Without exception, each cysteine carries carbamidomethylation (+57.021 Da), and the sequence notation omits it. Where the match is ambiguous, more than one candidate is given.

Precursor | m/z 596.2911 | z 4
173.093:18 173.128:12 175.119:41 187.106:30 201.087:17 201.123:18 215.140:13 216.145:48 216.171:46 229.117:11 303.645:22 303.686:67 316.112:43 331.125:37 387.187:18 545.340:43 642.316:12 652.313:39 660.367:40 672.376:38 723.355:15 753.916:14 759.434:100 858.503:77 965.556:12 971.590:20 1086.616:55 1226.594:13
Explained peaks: 175.119 y1 +R | 545.340 y4 +KIE | 660.367 y5 +D | 759.434 y6 +V | 858.503 y7 +V | 971.590 y8 +L | 1086.616 y9 +D | 672.376 y12^2+ +GSI | 753.916 y13^2+ +Y | 201.087 b2 +AE | 316.112 b3 +D | 173.093 a2 | 173.128 int. SI-CO | 187.106 int. VS | 201.123 int. SI | 229.117 int. ID | 331.125 int. SQD
Sequence: AEDVSQDMYGSIDLVVDKIER
P(correct): 99%
Lower-ranked matches: none in contention
Modifications: none
Elemental formula: C101H164N26O38S
Theoretical neutral mass: 2381.1421 Da
Precursor error: -2.8 ppm
Matched intensity: 67%
Bonds covered: 11 of 20
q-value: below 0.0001
Neutral mass: 2381.135 Da
Order not shown by the fragments: A1-E2, V4-M8, G10-I12, K18-E20

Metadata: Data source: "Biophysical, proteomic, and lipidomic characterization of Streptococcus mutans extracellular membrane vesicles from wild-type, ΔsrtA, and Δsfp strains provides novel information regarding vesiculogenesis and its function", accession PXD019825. The sample comes from Streptococcus mutans serotype C. Digestion: trypsin. What were the spectra measured on? Q Exactive HF.